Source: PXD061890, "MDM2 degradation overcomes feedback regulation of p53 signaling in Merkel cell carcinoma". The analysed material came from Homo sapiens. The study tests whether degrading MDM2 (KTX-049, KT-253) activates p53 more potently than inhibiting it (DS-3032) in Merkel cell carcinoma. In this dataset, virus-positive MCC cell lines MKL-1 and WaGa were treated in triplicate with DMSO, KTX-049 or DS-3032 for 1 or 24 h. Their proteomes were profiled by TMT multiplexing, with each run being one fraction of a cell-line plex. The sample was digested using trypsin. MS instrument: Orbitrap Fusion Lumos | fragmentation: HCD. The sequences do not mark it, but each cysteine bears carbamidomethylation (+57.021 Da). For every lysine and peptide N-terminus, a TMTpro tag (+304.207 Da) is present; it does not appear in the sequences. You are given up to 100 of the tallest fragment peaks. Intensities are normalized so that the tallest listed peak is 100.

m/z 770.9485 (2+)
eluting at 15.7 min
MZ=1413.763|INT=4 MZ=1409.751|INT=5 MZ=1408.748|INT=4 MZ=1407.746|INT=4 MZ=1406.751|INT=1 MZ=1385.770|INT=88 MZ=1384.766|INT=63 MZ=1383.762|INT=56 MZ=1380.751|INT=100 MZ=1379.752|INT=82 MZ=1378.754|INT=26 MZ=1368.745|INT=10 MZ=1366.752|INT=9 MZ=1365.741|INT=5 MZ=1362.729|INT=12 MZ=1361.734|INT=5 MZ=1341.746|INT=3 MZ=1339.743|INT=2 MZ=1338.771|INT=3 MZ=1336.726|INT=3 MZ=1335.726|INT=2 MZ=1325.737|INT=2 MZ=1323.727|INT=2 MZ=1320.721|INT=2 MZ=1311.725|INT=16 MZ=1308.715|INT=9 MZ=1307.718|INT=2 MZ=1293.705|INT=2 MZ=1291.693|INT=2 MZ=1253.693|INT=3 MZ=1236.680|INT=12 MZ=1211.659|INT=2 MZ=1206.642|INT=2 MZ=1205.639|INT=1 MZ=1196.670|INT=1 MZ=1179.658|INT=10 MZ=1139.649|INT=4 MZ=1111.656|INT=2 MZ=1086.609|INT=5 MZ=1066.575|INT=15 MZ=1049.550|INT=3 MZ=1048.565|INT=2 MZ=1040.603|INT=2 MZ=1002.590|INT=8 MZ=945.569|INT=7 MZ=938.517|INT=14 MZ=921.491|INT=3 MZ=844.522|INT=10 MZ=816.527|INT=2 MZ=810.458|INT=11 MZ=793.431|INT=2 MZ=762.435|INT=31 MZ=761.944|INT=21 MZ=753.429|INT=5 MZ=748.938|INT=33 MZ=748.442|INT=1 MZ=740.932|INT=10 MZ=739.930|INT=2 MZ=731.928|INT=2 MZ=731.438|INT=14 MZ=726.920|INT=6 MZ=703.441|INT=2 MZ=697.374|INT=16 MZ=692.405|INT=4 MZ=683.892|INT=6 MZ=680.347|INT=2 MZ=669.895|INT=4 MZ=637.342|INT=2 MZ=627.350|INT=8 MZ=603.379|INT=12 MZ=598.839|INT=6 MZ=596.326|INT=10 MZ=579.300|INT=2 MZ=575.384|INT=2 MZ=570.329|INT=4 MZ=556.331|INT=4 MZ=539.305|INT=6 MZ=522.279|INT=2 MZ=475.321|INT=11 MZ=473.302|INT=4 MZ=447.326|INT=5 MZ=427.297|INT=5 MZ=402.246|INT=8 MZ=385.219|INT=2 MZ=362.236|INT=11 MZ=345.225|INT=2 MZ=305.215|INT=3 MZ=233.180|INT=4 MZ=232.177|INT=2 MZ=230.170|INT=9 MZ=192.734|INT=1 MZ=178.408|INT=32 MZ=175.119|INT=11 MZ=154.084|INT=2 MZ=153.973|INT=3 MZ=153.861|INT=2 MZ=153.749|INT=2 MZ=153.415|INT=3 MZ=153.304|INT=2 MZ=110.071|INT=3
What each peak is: y1 175.119; y3 345.225; y4 402.246; y5 539.305; y6 596.326; y7 697.374; y8 810.458; y9 938.517; y10 1066.575; y11 1179.658; b1 362.236; b2 475.321; b3 603.379; b4 731.438; b5 844.522; b6 945.569; b7 1002.590; b8 1139.649; b8++ 570.329; b9 1196.670; b9++ 598.839; b10 1253.693; b10++ 627.350; b11++ 683.892; y4-NH3 385.219; y5-NH3 522.279; y6-NH3 579.300; y7-NH3 680.347; y8-NH3 793.431; y9-NH3 921.491; y10-H2O 1048.565; y10-NH3 1049.550; a2 447.326; a3 575.384; a4 703.441; a5 816.527; a8 1111.656; prec-H2O++ 761.944; prec-NH3++ 762.435; H immonium 110.071; intact tag 305.215
Hits:
* GLQQITGHGGLR: 99%
PTMs: only the fixed ones
Elemental formula: C60[13C]7H114N20[15N]2O19
Calculated mass: 1539.8806 Da
Matched intensity: 30%
Bonds covered: 11 of 11
Source protein: NADH dehydrogenase [ubiquinone] 1 alpha subcomplex subunit 12 (NDUFA12, Q9UI09)
Residues: 10-21
Observed mass: 1539.882 Da
Stretches of unproven order: none